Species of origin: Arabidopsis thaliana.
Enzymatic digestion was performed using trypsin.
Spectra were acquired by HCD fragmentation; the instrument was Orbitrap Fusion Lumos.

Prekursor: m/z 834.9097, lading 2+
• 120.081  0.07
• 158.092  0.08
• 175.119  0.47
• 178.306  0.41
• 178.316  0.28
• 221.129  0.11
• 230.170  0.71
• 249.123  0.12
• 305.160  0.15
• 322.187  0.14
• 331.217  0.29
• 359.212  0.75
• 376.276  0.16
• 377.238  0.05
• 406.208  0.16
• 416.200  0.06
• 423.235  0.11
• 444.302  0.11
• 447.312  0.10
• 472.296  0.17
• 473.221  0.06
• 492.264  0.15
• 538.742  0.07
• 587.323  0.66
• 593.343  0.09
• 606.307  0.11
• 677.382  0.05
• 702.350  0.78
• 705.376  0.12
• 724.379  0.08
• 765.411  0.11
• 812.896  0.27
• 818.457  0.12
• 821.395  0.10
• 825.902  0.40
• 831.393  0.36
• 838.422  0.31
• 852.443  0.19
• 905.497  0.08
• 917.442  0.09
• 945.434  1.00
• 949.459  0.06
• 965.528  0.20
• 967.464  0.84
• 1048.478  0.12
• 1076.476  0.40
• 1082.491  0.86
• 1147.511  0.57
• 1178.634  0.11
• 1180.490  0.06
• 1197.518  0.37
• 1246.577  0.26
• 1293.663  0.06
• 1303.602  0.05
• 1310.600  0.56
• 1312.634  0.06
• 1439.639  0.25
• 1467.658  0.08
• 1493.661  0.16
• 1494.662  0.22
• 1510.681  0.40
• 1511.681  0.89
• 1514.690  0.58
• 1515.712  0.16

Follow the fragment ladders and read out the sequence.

With a charge of 2+, the precursor at m/z 834.9097 amounts to 1667.805 Da as a neutral molecule.

The y-ion series, read from the C-terminus, with a start of 19.018 (water plus a proton):
y1 175.119: +156.101 = R
y2 322.187: +147.068 = F
y3 423.235: +101.048 = T
y5 593.343: +170.108 = a gap that may be A + V, or G + L/I (this step gives no order)
y6 724.379: +131.036 = M
y7 838.422: +114.043 = N
y8 967.464: +129.042 = E
y9 1082.491: +115.027 = D
y10 1197.518: +115.027 = D
y11 1310.600: +113.082 = L/I
The gap from the last y ion to the whole peptide (MH+) is 358.21, which corresponds to E with the terminal +229.16

The b series is read from the N-terminus and starts from a proton (1.007):
b1 359.212: +358.205 = E with the terminal +229.16
b2 472.296: +113.084 = L/I
b3 587.323: +115.027 = D
b4 702.350: +115.027 = D
b5 831.393: +129.043 = E
b6 945.434: +114.041 = N
b7 1076.476: +131.042 = M
b8 1147.511: +71.035 = A
b9 1246.577: +99.066 = V
How far from the last b ion to MH+ minus water? 404.22 = an unassigned stretch

The matching peptide is [TMT6plex]-EIDDENMAVTFR; 1667.803 Da is its calculated mass. The mass differences alone cannot distinguish L from I.

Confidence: near certain
Annotation:
- 120.081: imm F
- 158.092: y1-NH3
- 175.119: y1
- 221.129: TF-CO internal
- 230.170: cleaved tag
- 249.123: TF internal
- 305.160: y2-NH3
- 322.187: y2
- 331.217: a1
- 359.212: b1
- 406.208: y3-NH3
- 423.235: y3
- 444.302: a2
- 472.296: b2
- 587.323: b3
- 593.343: y5
- 702.350: b4
- 724.379: y6
- 821.395: y7-NH3
- 825.902: precursor-H2O^2
- 831.393: b5
- 838.422: y7
- 917.442: a6
- 945.434: b6
- 949.459: y8-H2O
- 967.464: y8
- 1048.478: a7
- 1076.476: b7
- 1082.491: y9
- 1147.511: b8
- 1180.490: y10-NH3
- 1197.518: y10
- 1246.577: b9
- 1310.600: y11
Likely interfering peptide: [TMT6plex]-FDNVLSGC[Carbamidomethyl]TAK[TMT6plex]/2 at m/z 835.46, with y1 376.276, y2 447.312, b2 492.264, b3 606.307, b4 705.376, y5 765.411, b5 818.457, y6 852.443, b6 905.497, y7 965.528, y9 1178.634, y10 1293.663